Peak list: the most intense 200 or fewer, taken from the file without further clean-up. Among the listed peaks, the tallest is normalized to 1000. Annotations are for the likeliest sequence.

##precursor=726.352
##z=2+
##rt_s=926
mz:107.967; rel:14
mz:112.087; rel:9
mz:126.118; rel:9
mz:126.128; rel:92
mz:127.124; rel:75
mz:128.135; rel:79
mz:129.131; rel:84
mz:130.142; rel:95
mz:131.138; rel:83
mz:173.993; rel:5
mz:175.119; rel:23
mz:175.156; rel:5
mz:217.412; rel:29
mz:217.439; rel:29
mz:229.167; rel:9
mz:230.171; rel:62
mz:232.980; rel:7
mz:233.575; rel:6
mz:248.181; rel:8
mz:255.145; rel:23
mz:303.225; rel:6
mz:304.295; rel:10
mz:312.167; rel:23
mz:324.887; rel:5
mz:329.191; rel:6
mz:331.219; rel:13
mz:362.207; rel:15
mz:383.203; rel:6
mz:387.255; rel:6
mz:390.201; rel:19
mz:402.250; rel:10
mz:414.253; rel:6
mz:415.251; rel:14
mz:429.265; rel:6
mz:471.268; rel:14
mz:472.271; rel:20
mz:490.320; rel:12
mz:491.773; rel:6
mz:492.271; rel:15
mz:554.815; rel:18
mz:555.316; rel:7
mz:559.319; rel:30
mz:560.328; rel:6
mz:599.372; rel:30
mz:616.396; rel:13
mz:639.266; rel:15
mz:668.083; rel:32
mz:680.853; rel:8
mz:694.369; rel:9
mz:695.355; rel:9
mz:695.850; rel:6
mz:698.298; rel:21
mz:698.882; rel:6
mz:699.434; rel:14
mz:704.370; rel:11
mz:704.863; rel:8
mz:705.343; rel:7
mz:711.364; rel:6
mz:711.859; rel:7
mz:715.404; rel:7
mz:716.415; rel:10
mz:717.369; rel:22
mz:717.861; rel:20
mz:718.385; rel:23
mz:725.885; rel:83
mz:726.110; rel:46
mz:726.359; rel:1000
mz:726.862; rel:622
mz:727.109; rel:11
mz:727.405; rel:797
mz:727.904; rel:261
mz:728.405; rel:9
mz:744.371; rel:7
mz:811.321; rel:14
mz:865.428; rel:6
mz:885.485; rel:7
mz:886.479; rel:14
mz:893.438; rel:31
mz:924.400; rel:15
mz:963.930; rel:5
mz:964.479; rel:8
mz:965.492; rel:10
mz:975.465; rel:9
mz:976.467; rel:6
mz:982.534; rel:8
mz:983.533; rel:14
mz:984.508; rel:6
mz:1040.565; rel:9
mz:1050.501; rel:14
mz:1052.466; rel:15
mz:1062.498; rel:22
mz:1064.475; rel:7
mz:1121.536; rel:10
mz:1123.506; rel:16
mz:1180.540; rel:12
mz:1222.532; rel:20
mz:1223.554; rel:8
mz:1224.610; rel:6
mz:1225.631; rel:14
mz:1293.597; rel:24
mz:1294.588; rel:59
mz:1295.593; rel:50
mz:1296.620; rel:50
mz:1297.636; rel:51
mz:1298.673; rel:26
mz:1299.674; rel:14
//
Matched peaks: 175.119: y1 +R, 329.191: y3 +GP, 975.465: y9, 1062.498: y10 +S, 390.201: b1 +[+229.1629]-C[+57.0215], 811.321: b5, 924.400: b6 +L, 1052.466: b7 +Q, 1123.506: b8 +A, 1180.540: b9 +G, 255.145: y2-NH3, 312.167: y3-NH3, 383.203: y4-NH3, 362.207: a1, 112.087: imm R-NH3, 230.171: intact tag, 126.118: reporter, 126.128: reporter, 127.124: reporter, 128.135: reporter, 129.131: reporter, 130.142: reporter, 131.138: reporter, 976.467: y9 iso1
Call: [+229.1629]-C[+57.0215]SC[+57.0215]SSLQAGPR (0.99)
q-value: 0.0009
Measured neutral mass: 1450.689 Da
Order not shown by the fragments: C3-S5

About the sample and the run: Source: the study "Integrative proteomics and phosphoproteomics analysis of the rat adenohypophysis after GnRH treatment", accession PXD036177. Taxonomy: Rattus norvegicus. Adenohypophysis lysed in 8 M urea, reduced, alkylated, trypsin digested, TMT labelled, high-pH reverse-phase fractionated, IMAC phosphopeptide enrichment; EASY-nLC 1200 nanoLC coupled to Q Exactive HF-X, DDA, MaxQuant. Sample details: material: adenohypophysis; multiplexed conditions: negative control and GnRH (gonadorelin) treated. Digestion of the proteins employed trypsin. How were the ions fragmented? By HCD.